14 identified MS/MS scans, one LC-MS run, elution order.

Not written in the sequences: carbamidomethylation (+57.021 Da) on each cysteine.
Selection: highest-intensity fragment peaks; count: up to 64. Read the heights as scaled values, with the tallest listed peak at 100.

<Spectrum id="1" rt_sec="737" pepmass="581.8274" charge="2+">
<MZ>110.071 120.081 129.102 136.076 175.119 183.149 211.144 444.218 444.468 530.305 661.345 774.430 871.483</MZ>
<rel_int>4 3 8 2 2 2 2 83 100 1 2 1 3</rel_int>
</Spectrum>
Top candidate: KYPLMAAVNR
Probability correct: 90%
Peaks accounted for: 136.076 [Imm-Y], 175.119 [y1], 530.305 [y5], 661.345 [y6], 774.430 [y7], 871.483 [y8]

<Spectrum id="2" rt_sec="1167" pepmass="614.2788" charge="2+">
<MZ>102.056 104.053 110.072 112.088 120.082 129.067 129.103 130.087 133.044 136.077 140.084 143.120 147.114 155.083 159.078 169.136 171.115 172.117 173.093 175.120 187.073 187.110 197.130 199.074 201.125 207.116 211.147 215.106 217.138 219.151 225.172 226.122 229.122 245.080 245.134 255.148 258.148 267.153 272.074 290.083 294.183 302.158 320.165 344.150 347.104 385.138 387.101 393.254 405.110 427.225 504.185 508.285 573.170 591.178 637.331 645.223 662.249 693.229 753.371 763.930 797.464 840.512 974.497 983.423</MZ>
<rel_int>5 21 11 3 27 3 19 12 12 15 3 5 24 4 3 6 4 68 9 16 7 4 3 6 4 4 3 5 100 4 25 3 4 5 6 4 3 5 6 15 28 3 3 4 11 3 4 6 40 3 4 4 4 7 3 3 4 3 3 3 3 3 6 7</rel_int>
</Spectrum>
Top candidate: MIGECEDVFK
Probability correct: 99%
Peaks accounted for: 102.056 [Imm-E], 104.053 [Imm-M], 120.082 [Imm-F], 129.103 [y1-H2O], 130.087 [y1-NH3], 133.044 [Imm-C(cam)], 147.114 [y1], 217.138 [a2], 245.134 [b2], 294.183 [y2], 302.158 [b3], 344.150 [internal EDV], 347.104 [internal GEC], 387.101 [internal CED-H2O], 393.254 [y3], 405.110 [internal CED], 504.185 [internal CEDV], 508.285 [y4], 637.331 [y5], 983.423 [y8]

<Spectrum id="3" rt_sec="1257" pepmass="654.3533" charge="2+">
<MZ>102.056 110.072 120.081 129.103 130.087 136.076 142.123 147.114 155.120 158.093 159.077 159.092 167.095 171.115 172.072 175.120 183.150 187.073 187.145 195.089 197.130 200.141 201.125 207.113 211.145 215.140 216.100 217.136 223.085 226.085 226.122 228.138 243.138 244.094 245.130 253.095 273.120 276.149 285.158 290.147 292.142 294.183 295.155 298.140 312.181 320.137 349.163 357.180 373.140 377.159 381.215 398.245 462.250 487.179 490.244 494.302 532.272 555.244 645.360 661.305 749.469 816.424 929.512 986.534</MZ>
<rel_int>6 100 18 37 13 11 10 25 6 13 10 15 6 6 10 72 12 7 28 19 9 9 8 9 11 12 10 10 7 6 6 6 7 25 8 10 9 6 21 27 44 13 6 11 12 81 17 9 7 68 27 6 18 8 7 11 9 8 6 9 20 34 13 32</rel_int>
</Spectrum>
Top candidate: ITGGENELISFK
Probability correct: 90%
Peaks accounted for: 102.056 [Imm-E], 120.081 [Imm-F], 129.103 [y1-H2O], 130.087 [y1-NH3], 147.114 [y1], 187.145 [a2], 197.130 [b2-H2O], 215.140 [b2], 294.183 [y2], 381.215 [y3], 494.302 [y4], 555.244 [b6-NH3]

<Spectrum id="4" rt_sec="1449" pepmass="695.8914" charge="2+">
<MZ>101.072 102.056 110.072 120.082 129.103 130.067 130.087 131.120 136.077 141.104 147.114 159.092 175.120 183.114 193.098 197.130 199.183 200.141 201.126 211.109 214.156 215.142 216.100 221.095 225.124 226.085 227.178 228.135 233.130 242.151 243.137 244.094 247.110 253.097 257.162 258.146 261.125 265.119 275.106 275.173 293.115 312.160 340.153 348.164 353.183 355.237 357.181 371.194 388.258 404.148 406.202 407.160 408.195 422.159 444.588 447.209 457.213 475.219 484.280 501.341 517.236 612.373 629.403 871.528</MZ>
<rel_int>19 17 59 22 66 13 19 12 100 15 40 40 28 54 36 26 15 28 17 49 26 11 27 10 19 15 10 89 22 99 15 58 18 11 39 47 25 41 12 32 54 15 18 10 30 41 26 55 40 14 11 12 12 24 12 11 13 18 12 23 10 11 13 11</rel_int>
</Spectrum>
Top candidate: LNEYEIQLLQK
Probability correct: 99%
Peaks accounted for: 101.072 [Imm-Q], 102.056 [Imm-E], 129.103 [y1-H2O], 130.087 [y1-NH3], 136.077 [Imm-Y], 147.114 [y1], 200.141 [a2], 211.109 [b2-NH3], 228.135 [b2], 257.162 [y2-H2O], 258.146 [y2-NH3], 275.173 [y2], 340.153 [b3-NH3], 353.183 [internal EIQ-H2O], 355.237 [internal IQL], 357.181 [b3], 371.194 [internal EIQ], 388.258 [y3], 404.148 [internal EYE-H2O], 406.202 [internal YEI], 407.160 [internal NEY], 422.159 [internal EYE], 484.280 [internal EIQL], 501.341 [y4], 612.373 [y5-NH3], 629.403 [y5], 871.528 [y7]

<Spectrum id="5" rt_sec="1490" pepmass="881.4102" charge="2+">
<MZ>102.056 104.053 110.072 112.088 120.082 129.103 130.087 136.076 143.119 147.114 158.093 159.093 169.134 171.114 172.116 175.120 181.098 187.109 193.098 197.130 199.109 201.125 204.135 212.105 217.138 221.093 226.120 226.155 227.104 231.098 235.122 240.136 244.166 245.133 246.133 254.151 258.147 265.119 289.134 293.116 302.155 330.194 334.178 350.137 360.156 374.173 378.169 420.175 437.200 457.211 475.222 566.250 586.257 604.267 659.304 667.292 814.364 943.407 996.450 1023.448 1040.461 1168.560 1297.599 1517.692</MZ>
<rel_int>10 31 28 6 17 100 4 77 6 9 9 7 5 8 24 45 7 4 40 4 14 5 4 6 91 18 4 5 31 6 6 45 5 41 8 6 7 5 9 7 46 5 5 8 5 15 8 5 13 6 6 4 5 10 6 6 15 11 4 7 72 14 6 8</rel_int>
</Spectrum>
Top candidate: MLGYEKPEFTEMMR
Probability correct: 99%
Peaks accounted for: 102.056 [Imm-E], 104.053 [Imm-M], 112.088 [Imm-R-NH3], 120.082 [Imm-F], 136.076 [Imm-Y], 143.119 [internal LG-CO], 158.093 [y1-NH3], 171.114 [internal LG], 175.120 [y1], 193.098 [internal GY-CO], 199.109 [internal PE-CO], 217.138 [a2], 221.093 [internal GY], 226.155 [internal KP], 227.104 [internal PE], 231.098 [internal TE], 240.136 [internal EK-H2O], 245.133 [b2], 258.147 [internal EK], 265.119 [internal YE-CO], 289.134 [y2-NH3], 293.116 [internal YE], 302.155 [b3], 334.178 [internal LGY], 350.137 [internal GYE], 360.156 [internal EFT-H2O], 374.173 [internal PEF], 378.169 [internal EFT], 420.175 [y3-NH3], 437.200 [y3], 475.222 [internal PEFT], 566.250 [y4], 604.267 [internal PEFTE], 667.292 [y5], 814.364 [y6], 943.407 [y7], 1040.461 [y8], 1168.560 [y9], 1297.599 [y10], 1517.692 [y12]

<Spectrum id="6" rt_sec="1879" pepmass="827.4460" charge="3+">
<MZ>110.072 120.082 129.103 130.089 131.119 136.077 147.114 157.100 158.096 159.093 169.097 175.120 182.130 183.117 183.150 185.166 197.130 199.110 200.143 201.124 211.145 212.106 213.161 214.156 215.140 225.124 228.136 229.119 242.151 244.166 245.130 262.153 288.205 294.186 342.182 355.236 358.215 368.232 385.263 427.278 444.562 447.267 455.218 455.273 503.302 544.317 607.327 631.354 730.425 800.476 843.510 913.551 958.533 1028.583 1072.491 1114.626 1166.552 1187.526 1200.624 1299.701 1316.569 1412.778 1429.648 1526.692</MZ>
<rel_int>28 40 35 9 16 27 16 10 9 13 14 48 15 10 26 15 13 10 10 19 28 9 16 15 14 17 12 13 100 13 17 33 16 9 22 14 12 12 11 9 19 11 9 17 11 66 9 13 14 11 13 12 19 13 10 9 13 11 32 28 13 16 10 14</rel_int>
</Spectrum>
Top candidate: LQVEHTVTEEVTGVDLVQSQIR
Probability correct: 99%
Peaks accounted for: 110.072 [Imm-H], 158.096 [y1-NH3], 175.120 [y1], 214.156 [a2], 225.124 [b2-NH3], 242.151 [b2], 288.205 [y2], 503.302 [y4], 607.327 [b5], 631.354 [y5], 730.425 [y6], 843.510 [y7], 958.533 [y8], 1114.626 [y10]
Looks chimeric with: KPLEDIFCQFDSR, charge 2, m/z 827.91; its peaks: 262.153 [y2], 1072.491 [y8], 1187.526 [y9], 1316.569 [y10], 1429.648 [y11]

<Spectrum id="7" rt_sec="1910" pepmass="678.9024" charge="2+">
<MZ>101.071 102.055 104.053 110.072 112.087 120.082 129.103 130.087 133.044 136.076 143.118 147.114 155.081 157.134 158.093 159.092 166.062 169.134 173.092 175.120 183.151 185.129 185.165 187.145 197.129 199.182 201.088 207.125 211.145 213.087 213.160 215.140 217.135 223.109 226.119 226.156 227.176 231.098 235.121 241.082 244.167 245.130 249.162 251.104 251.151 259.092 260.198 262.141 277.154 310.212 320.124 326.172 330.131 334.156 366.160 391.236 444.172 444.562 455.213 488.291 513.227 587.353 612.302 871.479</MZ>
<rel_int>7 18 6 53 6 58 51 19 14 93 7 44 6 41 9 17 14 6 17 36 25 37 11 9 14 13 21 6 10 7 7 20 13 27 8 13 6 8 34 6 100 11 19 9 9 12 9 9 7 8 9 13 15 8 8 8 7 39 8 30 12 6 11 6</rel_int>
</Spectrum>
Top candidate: IAEELTIVPFPK
Probability correct: 99%
Peaks accounted for: 102.055 [Imm-E], 120.082 [Imm-F], 129.103 [y1-H2O], 130.087 [y1-NH3], 147.114 [y1], 157.134 [a2], 185.129 [b2], 226.156 [y2-H2O], 244.167 [y2], 310.212 [internal IVP], 330.131 [internal AEE], 391.236 [y3], 488.291 [y4], 587.353 [y5]

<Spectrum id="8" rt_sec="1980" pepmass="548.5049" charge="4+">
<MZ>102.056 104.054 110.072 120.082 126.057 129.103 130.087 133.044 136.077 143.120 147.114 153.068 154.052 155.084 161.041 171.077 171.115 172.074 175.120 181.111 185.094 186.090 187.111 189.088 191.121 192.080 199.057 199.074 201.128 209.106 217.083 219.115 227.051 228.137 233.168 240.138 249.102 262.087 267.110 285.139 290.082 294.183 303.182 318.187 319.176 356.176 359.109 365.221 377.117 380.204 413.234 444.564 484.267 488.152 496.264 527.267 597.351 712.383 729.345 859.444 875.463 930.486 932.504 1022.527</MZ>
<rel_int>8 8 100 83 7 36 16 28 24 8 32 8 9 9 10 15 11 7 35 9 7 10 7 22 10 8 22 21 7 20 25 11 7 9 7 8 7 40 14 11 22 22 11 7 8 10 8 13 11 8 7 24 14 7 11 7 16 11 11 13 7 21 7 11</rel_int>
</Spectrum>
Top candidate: CESEANNGVAHFLEHMAFK
Probability correct: 90%
Peaks accounted for: 102.056 [Imm-E], 104.054 [Imm-M], 110.072 [Imm-H], 120.082 [Imm-F], 129.103 [y1-H2O], 130.087 [y1-NH3], 133.044 [a1], 143.120 [internal VA-CO], 147.114 [y1], 171.115 [internal VA], 172.074 [internal NG], 181.111 [internal AH-CO], 186.090 [internal AN], 189.088 [internal ES-CO], 191.121 [internal AF-CO], 199.074 [internal ES-H2O], 209.106 [internal AH], 217.083 [internal ES], 219.115 [internal AF], 228.137 [internal GVA], 249.102 [internal EH-H2O], 262.087 [a2], 267.110 [internal EH], 285.139 [internal HF], 290.082 [b2], 294.183 [y2], 356.176 [internal AHF], 359.109 [b3-H2O], 365.221 [y3], 377.117 [b3], 488.152 [b4-H2O], 496.264 [y4], 527.267 [internal HFLE], 875.463 [y7], 1022.527 [y8]

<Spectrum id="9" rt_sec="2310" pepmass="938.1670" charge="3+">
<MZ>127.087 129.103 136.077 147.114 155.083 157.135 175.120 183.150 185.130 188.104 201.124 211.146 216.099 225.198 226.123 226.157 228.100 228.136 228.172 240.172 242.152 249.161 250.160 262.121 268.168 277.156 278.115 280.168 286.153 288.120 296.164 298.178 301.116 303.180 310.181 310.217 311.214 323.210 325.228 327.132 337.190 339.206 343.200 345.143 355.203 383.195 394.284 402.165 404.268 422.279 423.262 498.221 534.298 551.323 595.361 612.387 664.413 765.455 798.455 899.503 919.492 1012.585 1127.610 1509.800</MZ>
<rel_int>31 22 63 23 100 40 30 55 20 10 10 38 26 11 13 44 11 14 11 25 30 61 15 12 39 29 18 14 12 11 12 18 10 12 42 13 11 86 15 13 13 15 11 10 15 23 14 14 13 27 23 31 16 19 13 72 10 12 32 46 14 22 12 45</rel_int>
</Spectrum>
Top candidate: IYNTEFNPPKVPGLDDITGEPLVQR
Probability correct: 90%
Peaks accounted for: 136.077 [Imm-Y], 175.120 [y1], 249.161 [a2], 268.168 [internal PGL], 277.156 [b2], 286.153 [y2-NH3], 288.120 [internal TGE], 303.180 [y2], 310.217 [internal PLV], 323.210 [internal PPK], 325.228 [internal PKV], 327.132 [internal NTE-H2O], 345.143 [internal NTE], 383.195 [internal PGLD], 422.279 [internal PPKV], 498.221 [internal PGLDD], 595.361 [y5-NH3], 612.387 [y5], 798.455 [y7], 899.503 [y8], 1012.585 [y9], 1127.610 [y10], 1509.800 [y14]

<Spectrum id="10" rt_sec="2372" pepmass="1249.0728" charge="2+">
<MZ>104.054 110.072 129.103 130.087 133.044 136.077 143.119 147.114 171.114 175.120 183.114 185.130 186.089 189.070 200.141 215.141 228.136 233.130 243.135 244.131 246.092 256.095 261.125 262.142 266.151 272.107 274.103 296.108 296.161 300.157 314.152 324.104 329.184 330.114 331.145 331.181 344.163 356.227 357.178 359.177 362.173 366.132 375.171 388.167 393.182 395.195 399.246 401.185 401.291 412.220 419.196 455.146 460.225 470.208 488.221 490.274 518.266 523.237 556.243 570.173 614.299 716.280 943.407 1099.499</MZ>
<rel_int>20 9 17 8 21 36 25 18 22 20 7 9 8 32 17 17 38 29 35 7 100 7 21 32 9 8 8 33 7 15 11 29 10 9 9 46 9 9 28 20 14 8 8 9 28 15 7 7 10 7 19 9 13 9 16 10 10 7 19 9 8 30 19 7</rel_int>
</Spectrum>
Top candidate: MGGLELASDYPYTGVGGICYMDK
Probability correct: 99%
Peaks accounted for: 104.054 [Imm-M], 129.103 [y1-H2O], 130.087 [y1-NH3], 133.044 [Imm-C(cam)], 136.077 [Imm-Y], 147.114 [y1], 189.070 [b2], 228.136 [internal GGL], 244.131 [y2-H2O], 246.092 [b3], 256.095 [internal ASD-H2O], 262.142 [y2], 274.103 [internal ASD], 300.157 [internal GLE], 331.145 [internal GIC], 331.181 [a4], 344.163 [internal PYT-H2O], 357.178 [internal GGLE], 359.177 [b4], 362.173 [internal PYT], 366.132 [internal SDY], 375.171 [y3-H2O], 388.167 [internal GGIC], 393.182 [y3], 419.196 [internal PYTG], 455.146 [internal CYM], 460.225 [a5], 470.208 [b5-H2O], 488.221 [b5], 518.266 [internal PYTGV], 556.243 [y4], 570.173 [internal CYMD], 716.280 [y5], 943.407 [y8], 1099.499 [y10]

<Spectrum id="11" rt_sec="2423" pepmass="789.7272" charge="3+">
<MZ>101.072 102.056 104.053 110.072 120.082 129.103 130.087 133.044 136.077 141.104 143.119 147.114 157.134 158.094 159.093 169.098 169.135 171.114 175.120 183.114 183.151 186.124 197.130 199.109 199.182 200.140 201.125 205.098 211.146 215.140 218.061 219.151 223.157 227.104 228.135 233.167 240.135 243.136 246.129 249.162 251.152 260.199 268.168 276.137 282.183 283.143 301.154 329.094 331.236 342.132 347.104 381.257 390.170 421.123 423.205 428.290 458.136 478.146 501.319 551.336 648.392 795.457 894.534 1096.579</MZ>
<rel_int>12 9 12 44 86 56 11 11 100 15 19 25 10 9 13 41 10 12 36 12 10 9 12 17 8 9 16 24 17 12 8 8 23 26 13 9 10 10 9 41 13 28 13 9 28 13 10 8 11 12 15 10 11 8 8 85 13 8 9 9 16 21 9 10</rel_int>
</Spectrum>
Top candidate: YIDGKPEYSSMSDVFFQVVR
Probability correct: 90%
Peaks accounted for: 101.072 [Imm-Q], 102.056 [Imm-E], 104.053 [Imm-M], 120.082 [Imm-F], 136.077 [Imm-Y], 158.094 [y1-NH3], 175.120 [y1], 249.162 [a2], 301.154 [internal DGK], 390.170 [internal PEY], 423.205 [internal FFQ], 501.319 [y4], 648.392 [y5], 795.457 [y6], 894.534 [y7], 1096.579 [y9]

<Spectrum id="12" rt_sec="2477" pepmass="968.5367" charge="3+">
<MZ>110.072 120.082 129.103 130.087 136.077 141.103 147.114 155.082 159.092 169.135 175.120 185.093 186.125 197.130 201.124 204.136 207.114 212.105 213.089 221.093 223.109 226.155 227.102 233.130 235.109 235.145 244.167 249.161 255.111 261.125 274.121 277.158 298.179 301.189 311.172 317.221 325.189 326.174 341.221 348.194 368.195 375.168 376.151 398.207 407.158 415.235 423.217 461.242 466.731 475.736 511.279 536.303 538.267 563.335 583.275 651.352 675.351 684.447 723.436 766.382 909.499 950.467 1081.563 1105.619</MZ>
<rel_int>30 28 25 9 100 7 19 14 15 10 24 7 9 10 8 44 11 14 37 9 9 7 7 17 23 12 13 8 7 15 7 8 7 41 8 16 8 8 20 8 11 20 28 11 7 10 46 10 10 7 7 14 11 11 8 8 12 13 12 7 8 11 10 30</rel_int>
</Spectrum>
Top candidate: VWHIPEGGLEPGVNLTVPVADLVAHQR
Probability correct: 90%
Peaks accounted for: 110.072 [Imm-H], 159.092 [Imm-W], 175.120 [y1], 423.217 [b3], 511.279 [y4], 536.303 [b4], 723.436 [y6], 909.499 [y8], 1105.619 [y10]

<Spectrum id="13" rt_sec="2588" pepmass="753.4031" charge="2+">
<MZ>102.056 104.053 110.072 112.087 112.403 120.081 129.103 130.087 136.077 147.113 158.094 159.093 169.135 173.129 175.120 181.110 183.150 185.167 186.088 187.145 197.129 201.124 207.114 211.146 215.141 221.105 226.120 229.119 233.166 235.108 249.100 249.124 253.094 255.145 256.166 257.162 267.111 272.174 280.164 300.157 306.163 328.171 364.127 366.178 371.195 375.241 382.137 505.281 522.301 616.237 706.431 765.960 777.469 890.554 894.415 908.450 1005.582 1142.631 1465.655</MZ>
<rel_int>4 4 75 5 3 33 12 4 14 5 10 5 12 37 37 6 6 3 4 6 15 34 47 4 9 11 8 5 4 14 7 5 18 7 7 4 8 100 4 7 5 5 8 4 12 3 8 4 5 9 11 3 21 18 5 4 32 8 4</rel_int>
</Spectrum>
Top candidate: SFEHDLAAIFTVR
Probability correct: 99%
Peaks accounted for: 102.056 [Imm-E], 110.072 [Imm-H], 112.087 [Imm-R-NH3], 120.081 [Imm-F], 158.094 [y1-NH3], 173.129 [internal TV-CO], 175.120 [y1], 201.124 [internal TV], 207.114 [a2], 229.119 [internal DL], 235.108 [b2], 249.100 [internal EH-H2O], 249.124 [internal FT], 253.094 [internal HD], 256.166 [internal LAA], 257.162 [y2-NH3], 267.111 [internal EH], 300.157 [internal DLA], 364.127 [internal EHD-H2O], 366.178 [internal HDL], 371.195 [internal DLAA], 375.241 [y3], 382.137 [internal EHD], 505.281 [y4-NH3], 522.301 [y4], 616.237 [b5], 706.431 [y6], 777.469 [y7], 890.554 [y8], 1005.582 [y9], 1142.631 [y10]

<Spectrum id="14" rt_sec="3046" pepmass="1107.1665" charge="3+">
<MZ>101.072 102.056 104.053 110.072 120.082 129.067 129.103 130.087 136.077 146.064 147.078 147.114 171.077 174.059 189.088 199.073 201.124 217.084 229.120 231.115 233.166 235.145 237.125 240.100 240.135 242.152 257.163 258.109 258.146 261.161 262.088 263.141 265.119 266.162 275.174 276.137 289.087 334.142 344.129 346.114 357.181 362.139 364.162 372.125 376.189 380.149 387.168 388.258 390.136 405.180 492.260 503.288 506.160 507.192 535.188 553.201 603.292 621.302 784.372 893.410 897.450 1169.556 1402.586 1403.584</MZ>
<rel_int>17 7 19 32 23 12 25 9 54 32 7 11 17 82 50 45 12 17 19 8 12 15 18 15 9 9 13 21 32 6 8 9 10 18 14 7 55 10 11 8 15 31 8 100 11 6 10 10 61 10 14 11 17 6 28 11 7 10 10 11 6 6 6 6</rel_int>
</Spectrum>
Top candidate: (ac)-MDTYVEQFLDMDPEHKEYICTEDLQK
Probability correct: 90%
Peaks accounted for: 101.072 [Imm-Q], 102.056 [Imm-E], 104.053 [Imm-M], 110.072 [Imm-H], 120.082 [Imm-F], 129.103 [y1-H2O], 130.087 [y1-NH3], 136.077 [Imm-Y], 146.064 [a1], 147.114 [y1], 174.059 [b1], 189.088 [internal DT-CO], 199.073 [internal DT-H2O], 201.124 [internal VE-CO], 217.084 [internal DT], 229.120 [internal VE], 233.166 [internal FL-CO], 235.145 [internal YV-CO], 237.125 [internal TY-CO], 240.100 [internal EQ-H2O], 242.152 [internal LQ], 257.163 [y2-H2O], 258.109 [internal EQ], 258.146 [y2-NH3], 261.161 [internal FL], 262.088 [internal CT], 263.141 [internal YV], 265.119 [internal TY], 266.162 [internal HK], 275.174 [y2], 276.137 [internal QF], 289.087 [b2], 344.129 [internal MDP], 357.181 [internal VEQ], 362.139 [a3], 364.162 [internal PEH], 372.125 [b3-H2O], 376.189 [internal FLD], 380.149 [internal DTY], 387.168 [internal EQF-H2O], 388.258 [y3], 390.136 [b3], 405.180 [internal EQF], 492.260 [internal PEHK], 503.288 [y4], 506.160 [internal CTED], 535.188 [b4-H2O], 553.201 [b4], 621.302 [internal PEHKE], 784.372 [internal PEHKEY], 893.410 [y7], 1169.556 [y9]

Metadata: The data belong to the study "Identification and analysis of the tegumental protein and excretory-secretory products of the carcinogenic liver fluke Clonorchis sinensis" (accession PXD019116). The study's record names Rattus norvegicus and Clonorchis sinensis. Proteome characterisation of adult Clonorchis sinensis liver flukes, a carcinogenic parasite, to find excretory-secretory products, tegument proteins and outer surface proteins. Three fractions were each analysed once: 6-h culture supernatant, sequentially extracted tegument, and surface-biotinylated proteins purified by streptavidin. Sample conditions: time: adult stage. For digestion, trypsin was used. Data were collected on LTQ Orbitrap Elite.